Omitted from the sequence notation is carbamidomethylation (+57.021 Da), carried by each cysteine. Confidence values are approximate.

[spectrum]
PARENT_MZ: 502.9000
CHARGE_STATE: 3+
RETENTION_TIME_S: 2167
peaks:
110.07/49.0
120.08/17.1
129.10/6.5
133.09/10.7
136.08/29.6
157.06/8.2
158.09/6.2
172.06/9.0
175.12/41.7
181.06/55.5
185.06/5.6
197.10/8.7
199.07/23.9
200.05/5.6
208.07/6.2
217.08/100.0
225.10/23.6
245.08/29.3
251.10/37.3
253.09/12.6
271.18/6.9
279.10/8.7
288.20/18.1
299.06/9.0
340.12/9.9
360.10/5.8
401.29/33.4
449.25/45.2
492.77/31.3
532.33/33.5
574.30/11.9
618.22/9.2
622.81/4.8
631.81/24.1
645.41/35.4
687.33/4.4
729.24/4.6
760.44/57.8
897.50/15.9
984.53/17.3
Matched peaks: 175.12 is y_1 +R; 288.20 is y_2 +L; 401.29 is y_3 +L; 532.33 is y_4 +M; 645.41 is y_5 +L; 760.44 is y_6 +D; 897.50 is y_7 +H; 449.25 is y_7++; 984.53 is y_8 +S; 492.77 is y_8++; 574.30 is y_9++ +Y; 631.81 is y_10++ +D; 245.08 is b_2 +DE; 360.10 is b_3 +D; 158.09 is y_1-NH3; 271.18 is y_2-NH3; 622.81 is y_10-H2O++; 687.33 is y_11-H2O++; 729.24 is b_6-H2O; 217.08 is a_2; 197.10 is int. SH-CO; 225.10 is int. SH; 251.10 is int. YS; 253.09 is int. HD; 279.10 is int. DY; 340.12 is int. SHD; 110.07 is imm. H; 136.08 is imm. Y
Putative peptide: DEDYSHDLMLLR [0.99]
Modified residues: none | Chemical formula: C64H99N17O23S | Theoretical neutral mass: 1505.6820 Da | Error: -2.6 ppm | Protein match: Kallikrein-1 (KLK1, P06870) | Position in protein: 114-125 | Order taken from the database: D1-E2

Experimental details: Sample: Homo sapiens. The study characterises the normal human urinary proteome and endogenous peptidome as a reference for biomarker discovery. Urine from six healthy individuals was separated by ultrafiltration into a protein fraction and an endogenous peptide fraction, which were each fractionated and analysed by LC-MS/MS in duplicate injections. Spectra were acquired by HCD fragmentation.